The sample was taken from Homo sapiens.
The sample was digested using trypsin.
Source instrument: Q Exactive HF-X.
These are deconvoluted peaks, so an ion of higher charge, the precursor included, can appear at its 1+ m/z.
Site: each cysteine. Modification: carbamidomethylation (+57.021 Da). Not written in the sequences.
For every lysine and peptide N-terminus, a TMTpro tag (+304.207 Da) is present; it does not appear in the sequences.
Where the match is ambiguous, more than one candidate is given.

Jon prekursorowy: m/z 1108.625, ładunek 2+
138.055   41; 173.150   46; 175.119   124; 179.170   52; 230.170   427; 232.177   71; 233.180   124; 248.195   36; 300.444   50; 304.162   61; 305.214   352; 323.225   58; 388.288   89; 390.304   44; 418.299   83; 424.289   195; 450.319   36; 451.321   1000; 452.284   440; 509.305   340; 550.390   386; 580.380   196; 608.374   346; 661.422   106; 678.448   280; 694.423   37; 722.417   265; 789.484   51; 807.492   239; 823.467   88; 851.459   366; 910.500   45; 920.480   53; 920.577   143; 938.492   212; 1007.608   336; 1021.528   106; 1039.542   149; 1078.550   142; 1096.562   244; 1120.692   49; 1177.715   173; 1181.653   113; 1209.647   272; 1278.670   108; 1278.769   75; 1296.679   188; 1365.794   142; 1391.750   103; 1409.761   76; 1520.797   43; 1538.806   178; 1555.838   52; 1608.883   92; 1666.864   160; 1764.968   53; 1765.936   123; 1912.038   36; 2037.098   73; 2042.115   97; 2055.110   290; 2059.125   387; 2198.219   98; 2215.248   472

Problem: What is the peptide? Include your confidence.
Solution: FGVNESTGLSLEQVK, 99%

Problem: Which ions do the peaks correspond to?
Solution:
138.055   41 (?); 173.150   46 (?); 175.119   124 (?); 179.170   52 (?); 230.170   427 (?); 232.177   71 (?); 233.180   124 (?); 248.195   36 (?); 300.444   50 (?); 304.162   61 (?); 305.214   352 (whole tag); 323.225   58 (?); 388.288   89 (?); 390.304   44 (?); 418.299   83 (?); 424.289   195 (a1); 450.319   36 (?); 451.321   1000 (y1); 452.284   440 (b1); 509.305   340 (b2); 550.390   386 (y2); 580.380   196 (a3); 608.374   346 (b3); 661.422   106 (y3-NH3); 678.448   280 (y3); 694.423   37 (a4); 722.417   265 (b4); 789.484   51 (y4-H2O); 807.492   239 (y4); 823.467   88 (a5); 851.459   366 (b5); 910.500   45 (a6); 920.480   53 (b6-H2O); 920.577   143 (y5); 938.492   212 (b6); 1007.608   336 (y6); 1021.528   106 (b7-H2O); 1039.542   149 (b7); 1078.550   142 (b8-H2O); 1096.562   244 (b8); 1120.692   49 (y7); 1177.715   173 (y8); 1181.653   113 (a9); 1209.647   272 (b9); 1278.670   108 (b10-H2O); 1278.769   75 (y9); 1296.679   188 (b10); 1365.794   142 (y10); 1391.750   103 (b11-H2O); 1409.761   76 (b11); 1520.797   43 (b12-H2O); 1538.806   178 (b12); 1555.838   52 (?); 1608.883   92 (y12); 1666.864   160 (b13); 1764.968   53 (y14); 1765.936   123 (b14); 1912.038   36 (?); 2037.098   73 (?); 2042.115   97 (?); 2055.110   290 (?); 2059.125   387 (?); 2198.219   98 (?); 2215.248   472 (?)

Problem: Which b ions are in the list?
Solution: b1, b2, b3, b4, b5, b6, b7, b8, b9, b10, b11, b12, b13 and b14.

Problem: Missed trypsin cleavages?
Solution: None were missed.

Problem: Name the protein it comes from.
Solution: Sarcoplasmic/endoplasmic reticulum calcium ATPase 2 (ATP2A2, P16615), residues 16 to 30.